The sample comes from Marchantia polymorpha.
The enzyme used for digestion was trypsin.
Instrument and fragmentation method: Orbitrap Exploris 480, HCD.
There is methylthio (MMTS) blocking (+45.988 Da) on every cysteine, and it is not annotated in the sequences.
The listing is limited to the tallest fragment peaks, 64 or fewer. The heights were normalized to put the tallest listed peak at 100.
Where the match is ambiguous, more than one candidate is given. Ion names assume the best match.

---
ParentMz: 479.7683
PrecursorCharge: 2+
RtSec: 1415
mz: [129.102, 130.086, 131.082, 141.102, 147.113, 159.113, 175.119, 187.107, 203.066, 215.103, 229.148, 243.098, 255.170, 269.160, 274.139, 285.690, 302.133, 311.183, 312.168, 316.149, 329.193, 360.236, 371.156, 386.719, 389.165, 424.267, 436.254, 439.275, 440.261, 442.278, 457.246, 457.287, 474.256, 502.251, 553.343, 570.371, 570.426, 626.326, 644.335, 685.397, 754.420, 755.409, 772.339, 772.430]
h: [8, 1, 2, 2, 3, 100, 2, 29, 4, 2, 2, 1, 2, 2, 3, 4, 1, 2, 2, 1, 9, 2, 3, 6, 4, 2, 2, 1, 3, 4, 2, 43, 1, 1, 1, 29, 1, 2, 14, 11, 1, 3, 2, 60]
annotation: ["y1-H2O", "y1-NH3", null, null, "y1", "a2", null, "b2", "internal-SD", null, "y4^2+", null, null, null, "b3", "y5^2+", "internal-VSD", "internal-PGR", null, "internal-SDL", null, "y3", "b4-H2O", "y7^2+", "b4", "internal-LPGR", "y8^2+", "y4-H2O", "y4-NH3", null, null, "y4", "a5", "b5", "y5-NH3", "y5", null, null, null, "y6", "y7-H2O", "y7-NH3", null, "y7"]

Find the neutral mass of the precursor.
In daltons, 957.522, from (m/z − 1.00728) × 2.

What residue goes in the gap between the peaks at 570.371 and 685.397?
The spacing of 115.026 matches aspartate (D), whose residue mass is 115.027.

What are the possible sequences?
SVSDLPGRK
How sure: near certain
Competing matches: -

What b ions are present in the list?
b2, b3, b4 and b5.